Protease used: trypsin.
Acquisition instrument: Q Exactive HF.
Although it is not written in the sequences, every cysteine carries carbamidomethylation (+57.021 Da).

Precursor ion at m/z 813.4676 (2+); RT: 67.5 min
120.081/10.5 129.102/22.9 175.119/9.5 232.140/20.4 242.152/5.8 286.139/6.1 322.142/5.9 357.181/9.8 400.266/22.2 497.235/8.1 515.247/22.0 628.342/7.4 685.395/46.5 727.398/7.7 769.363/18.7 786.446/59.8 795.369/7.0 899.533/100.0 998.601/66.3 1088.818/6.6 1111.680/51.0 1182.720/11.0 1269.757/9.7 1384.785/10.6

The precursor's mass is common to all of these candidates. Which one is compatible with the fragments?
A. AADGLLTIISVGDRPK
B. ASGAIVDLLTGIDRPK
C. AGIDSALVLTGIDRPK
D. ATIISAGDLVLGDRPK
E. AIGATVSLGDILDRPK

The answer is AGIDSALVLTGIDRPK, option C. Matched b and y ions by option: 1 for A, 5 for B, 14 for C, 2 for D and 3 for E.

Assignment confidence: secure, 99%
Assignments:
y8 899.533
y9 998.601
y7 786.446
y10 1111.680
y6 685.395
y1-H2O 129.102
y3 400.266
b6 515.247
y11 1182.720
y13 1384.785
b4 357.181
y12 1269.757
b6-H2O 497.235
b8 727.398
b7 628.342
internal GID 286.139
b3 242.152